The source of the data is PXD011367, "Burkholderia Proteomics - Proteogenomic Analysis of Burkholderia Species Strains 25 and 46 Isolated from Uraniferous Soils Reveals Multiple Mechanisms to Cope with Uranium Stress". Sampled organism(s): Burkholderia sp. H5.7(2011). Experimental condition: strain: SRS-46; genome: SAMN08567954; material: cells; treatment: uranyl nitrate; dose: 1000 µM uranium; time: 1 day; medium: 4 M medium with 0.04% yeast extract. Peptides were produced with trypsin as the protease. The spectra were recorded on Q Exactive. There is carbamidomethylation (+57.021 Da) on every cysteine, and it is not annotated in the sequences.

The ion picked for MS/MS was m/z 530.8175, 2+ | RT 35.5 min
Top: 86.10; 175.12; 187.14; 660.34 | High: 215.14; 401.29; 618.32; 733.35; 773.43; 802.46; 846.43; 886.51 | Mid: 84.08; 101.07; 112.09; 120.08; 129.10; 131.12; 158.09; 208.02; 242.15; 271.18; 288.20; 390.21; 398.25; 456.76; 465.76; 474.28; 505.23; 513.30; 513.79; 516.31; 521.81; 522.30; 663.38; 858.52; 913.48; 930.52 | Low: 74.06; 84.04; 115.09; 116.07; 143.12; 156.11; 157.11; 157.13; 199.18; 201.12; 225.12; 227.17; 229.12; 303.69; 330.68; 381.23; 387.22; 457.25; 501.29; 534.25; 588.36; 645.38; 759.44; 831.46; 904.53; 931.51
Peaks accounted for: 175.12 = y1 +R, 288.20 = y2 +L, 401.29 = y3 +I, 516.31 = y4 +D, 663.38 = y5 +F, 474.28 = y7 2+ +QR, 242.15 = b2 +IQ, 398.25 = b3 +R, 660.34 = b5 +FD, 330.68 = b5 2+, 773.43 = b6 +I, 387.22 = b6 2+, 886.51 = b7 +L, 157.11 = y1-H2O, 158.09 = y1-NH3, 271.18 = y2-NH3, 802.46 = y6-NH3, 930.52 = y7-NH3, 465.76 = y7-NH3 2+, 225.12 = b2-NH3, 381.23 = b3-NH3, 858.52 = a7, 521.81 = precursor-H2O 2+, 522.30 = precursor-NH3 2+, 199.18 = IL-CO internal, 201.12 = DI-CO internal, 227.17 = IL internal, 229.12 = DI internal, 84.04 = immonium Q-NH3, 86.10 = immonium L/I, 101.07 = immonium Q, 112.09 = immonium R-NH3, 120.08 = immonium F
Best hit: IQRFDILR
Match probability: 0.99
Also possible: none close
Modified residues: none; Chemical formula: C48H81N15O12; Theoretical neutral mass: 1059.6189 Da; Precursor mass error: +1.4 ppm; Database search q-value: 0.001; From protein: Small ribosomal subunit protein uS10 (rpsJ, A0A081V0Y7)
Probably co-isolated: TLLDIDNTR, 2+, precursor 530.78. Ions: 215.14 = b2, 390.21 = y3, 505.23 = y4, 618.32 = y5, 733.35 = y6, 846.43 = y7